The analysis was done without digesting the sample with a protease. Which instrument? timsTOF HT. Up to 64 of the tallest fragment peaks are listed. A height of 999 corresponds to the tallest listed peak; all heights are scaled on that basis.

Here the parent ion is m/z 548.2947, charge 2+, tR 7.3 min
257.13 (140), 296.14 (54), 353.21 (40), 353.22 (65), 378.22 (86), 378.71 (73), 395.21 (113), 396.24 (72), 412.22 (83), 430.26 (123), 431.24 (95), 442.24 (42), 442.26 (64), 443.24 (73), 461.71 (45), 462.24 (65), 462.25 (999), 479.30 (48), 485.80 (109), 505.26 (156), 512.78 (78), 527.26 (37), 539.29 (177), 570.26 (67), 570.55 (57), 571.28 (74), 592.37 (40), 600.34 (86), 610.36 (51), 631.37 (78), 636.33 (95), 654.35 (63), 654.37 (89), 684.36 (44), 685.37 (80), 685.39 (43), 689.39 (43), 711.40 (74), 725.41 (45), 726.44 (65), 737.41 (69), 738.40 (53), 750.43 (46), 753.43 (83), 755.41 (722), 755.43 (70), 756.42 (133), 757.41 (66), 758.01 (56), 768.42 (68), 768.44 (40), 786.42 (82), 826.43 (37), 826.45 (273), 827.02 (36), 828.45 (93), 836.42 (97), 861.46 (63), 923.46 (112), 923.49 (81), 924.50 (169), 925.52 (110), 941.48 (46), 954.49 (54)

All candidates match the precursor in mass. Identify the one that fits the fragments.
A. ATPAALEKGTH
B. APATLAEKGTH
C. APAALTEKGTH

Answer: A

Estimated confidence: 0.99
Peak assignments: 462.25 is y9(2+); 755.41 is y7; 826.45 is y8; 539.29 is prec-H2O(2+); 257.13 is y2; 636.33 is b7-H2O; 412.22 is b5; 923.49 is y9; 512.78 is y10(2+); 571.28 is y5; 737.41 is y7-H2O; 353.22 is internal-PAAL; 654.35 is b7; 296.14 is y3-H2O; 610.36 is internal-PAALEK; 684.36 is y6; 442.24 is y4